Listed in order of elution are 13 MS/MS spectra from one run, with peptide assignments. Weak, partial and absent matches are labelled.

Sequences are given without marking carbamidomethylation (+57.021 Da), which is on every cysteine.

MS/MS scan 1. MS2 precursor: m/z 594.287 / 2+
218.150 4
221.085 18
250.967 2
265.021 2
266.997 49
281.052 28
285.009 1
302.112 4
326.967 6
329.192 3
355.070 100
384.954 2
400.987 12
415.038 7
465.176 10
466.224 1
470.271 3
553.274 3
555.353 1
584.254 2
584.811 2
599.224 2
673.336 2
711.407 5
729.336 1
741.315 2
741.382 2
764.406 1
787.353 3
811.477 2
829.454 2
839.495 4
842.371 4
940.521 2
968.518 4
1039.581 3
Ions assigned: no ion series assigned
Putative peptide: unknown

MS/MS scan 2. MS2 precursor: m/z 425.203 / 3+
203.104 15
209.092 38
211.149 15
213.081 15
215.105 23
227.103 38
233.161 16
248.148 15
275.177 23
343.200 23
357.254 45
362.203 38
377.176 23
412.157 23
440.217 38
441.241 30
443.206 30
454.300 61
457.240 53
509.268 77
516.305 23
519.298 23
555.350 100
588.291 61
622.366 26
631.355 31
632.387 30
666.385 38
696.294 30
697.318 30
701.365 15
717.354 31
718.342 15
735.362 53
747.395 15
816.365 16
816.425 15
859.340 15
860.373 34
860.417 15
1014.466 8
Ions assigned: no ion series assigned
Putative peptide: not identified

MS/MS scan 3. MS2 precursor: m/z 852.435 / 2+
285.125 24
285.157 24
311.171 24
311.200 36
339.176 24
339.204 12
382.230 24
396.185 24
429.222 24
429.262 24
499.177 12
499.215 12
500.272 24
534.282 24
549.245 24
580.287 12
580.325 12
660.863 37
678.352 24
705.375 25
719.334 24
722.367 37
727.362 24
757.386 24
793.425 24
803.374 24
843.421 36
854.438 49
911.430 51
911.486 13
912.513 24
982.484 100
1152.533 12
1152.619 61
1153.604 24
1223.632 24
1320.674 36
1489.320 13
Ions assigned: no ion series assigned
Putative peptide: unidentified

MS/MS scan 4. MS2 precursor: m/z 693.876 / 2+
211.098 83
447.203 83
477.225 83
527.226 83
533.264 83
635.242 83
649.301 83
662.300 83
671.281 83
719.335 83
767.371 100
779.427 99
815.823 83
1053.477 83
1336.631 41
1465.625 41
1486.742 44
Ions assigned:
y6+: 533.264
y7+: 662.300
y8+: 719.335
Putative peptide: RKKPTGGEGGNGTK (0.60)

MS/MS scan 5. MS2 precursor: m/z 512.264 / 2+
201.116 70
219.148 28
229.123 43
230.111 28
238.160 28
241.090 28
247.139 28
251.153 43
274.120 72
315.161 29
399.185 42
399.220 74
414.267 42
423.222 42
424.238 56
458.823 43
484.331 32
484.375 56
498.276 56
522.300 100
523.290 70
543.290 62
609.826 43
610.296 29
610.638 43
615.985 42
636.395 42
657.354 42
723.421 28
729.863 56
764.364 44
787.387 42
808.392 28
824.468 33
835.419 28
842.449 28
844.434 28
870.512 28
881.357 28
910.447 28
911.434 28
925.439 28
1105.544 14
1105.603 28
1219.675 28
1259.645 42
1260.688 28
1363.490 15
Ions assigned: no ion series assigned
Putative peptide: no peptide assigned

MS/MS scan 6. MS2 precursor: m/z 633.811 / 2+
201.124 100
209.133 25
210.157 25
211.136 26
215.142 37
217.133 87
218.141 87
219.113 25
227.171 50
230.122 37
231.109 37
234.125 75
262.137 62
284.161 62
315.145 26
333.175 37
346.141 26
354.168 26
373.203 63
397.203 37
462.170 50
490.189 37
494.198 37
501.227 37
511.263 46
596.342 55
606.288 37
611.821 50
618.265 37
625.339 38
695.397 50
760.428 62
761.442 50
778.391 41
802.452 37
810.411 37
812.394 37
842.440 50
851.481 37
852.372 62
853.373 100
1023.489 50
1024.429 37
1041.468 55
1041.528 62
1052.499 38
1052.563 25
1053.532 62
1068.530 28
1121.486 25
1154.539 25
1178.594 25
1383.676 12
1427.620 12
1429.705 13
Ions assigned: no ion series assigned
Putative peptide: no confident match

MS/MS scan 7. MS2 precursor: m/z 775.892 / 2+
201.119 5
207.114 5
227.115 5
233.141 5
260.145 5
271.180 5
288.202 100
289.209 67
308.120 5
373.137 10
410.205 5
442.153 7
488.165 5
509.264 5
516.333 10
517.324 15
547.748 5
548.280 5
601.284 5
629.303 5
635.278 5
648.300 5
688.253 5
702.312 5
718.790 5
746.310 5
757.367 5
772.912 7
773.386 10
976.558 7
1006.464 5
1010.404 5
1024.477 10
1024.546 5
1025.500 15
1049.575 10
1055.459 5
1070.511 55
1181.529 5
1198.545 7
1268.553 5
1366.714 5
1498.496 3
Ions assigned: no ion series assigned
Putative peptide: no confident match

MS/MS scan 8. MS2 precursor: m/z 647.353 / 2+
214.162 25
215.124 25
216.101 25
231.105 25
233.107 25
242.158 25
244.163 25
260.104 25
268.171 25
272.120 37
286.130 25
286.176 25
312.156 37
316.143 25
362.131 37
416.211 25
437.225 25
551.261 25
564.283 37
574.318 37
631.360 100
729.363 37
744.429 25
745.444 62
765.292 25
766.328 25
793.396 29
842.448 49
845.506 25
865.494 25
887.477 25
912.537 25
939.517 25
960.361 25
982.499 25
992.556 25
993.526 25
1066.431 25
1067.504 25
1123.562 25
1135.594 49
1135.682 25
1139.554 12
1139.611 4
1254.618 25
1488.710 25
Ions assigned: no ion series assigned
Putative peptide: unknown

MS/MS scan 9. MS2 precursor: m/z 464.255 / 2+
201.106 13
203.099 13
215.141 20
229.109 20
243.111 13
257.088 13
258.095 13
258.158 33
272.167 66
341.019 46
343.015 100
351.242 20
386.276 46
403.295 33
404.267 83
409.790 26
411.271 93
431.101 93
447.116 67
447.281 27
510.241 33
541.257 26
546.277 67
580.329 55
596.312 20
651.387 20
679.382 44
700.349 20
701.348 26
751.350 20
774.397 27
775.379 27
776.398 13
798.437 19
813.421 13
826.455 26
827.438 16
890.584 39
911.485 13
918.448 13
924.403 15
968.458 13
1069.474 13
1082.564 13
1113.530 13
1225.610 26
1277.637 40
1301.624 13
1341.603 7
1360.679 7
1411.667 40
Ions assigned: no ion series assigned
Putative peptide: unidentified

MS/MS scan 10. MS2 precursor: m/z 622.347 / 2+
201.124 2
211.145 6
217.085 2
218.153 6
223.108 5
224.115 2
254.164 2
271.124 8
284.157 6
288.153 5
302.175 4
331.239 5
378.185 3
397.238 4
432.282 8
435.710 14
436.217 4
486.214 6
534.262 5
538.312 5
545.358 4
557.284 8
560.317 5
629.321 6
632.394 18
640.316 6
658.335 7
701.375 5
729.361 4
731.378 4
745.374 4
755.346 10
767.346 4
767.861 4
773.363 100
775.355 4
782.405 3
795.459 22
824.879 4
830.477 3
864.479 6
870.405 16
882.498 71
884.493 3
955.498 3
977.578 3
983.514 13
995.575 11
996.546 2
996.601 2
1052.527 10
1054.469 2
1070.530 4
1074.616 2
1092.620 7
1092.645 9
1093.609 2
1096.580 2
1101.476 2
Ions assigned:
y2+: 218.153
b2+: 201.124
b3+: 302.175
b7+: 658.335
b8+: 745.374
b10+: 955.498
y12-NH3++: 557.284
b3-H2O+: 284.157
Putative peptide: LSTASTPSPIAAK (0.40)

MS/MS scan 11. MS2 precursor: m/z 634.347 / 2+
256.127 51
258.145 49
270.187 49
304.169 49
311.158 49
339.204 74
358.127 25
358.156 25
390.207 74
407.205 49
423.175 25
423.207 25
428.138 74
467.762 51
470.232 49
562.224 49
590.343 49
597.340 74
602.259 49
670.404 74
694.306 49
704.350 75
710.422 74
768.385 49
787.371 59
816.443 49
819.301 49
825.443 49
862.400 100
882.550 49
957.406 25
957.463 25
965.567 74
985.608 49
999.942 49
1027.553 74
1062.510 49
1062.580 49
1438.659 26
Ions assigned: no ion series assigned
Putative peptide: unknown

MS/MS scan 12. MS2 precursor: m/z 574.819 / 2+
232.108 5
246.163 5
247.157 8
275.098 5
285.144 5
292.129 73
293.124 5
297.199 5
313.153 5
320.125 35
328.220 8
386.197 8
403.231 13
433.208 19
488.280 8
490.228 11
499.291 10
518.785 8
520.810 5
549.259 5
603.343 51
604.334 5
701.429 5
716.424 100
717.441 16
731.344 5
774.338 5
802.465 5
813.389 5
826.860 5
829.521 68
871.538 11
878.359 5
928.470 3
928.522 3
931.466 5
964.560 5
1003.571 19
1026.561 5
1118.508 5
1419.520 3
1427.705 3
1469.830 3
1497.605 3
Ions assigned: no ion series assigned
Putative peptide: unidentified

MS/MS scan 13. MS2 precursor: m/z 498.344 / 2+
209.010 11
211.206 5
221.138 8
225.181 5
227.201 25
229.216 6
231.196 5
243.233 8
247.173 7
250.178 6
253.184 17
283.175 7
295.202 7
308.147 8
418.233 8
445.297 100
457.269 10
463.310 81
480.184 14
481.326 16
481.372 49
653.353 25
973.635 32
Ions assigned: no ion series assigned
Putative peptide: no reliable match

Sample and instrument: The material is from Oncorhynchus mykiss. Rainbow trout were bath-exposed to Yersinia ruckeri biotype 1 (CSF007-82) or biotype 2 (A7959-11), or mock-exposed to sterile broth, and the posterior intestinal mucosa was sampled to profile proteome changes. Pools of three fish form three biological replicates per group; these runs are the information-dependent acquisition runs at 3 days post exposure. Sample details: material: posterior intestinal mucosa; treatment: mock exposure (sterile tryptic soya broth); time: 3 days post exposure; extract: FASP tryptic digest. Digestion was done with trypsin. The mass spectrometer was TripleTOF 5600.